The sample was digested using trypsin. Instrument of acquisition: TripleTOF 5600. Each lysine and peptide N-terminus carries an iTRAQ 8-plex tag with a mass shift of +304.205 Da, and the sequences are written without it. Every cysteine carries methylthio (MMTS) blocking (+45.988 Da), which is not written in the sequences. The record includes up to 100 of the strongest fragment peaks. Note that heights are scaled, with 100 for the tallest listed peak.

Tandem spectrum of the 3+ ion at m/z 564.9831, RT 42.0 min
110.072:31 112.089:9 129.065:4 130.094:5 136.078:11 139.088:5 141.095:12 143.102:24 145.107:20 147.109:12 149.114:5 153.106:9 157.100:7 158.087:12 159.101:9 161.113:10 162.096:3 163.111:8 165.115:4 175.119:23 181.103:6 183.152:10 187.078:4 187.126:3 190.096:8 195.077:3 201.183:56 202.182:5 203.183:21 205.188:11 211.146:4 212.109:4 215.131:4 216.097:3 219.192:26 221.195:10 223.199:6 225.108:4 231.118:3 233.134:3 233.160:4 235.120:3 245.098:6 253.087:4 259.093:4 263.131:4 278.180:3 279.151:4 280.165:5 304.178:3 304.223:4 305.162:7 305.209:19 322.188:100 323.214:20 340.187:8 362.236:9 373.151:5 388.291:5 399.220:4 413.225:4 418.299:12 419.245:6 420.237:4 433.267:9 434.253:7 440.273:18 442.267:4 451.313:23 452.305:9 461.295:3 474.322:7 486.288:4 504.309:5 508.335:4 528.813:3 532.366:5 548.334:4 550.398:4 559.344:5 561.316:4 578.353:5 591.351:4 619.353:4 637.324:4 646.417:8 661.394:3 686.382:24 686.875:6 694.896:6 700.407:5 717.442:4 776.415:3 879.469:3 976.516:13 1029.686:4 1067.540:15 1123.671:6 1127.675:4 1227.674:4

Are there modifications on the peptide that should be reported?
No, none to report.

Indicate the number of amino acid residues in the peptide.
A total of 13 residues.

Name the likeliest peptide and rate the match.
GAAGRPLELSDFR
Estimated probability: 0.99

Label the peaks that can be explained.
175.119 y1
322.188 y2
637.324 y5
879.469 y7
976.516 y8
362.236 b1
433.267 b2
504.309 b3
717.442 b5
528.813 b8^2
686.382 b11^2
304.178 y2-18
305.162 y2-17
700.407 b5-17
340.187 internal PLE
112.089 immonium R-17

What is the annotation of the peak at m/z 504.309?
The ion b3 gives the peak at m/z 504.309; it corresponds to the first 3 residues (GAA), charge 1+.

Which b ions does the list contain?
b1, b2, b3, b5, b8 and b11.

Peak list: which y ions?
y1, y2, y5, y7 and y8.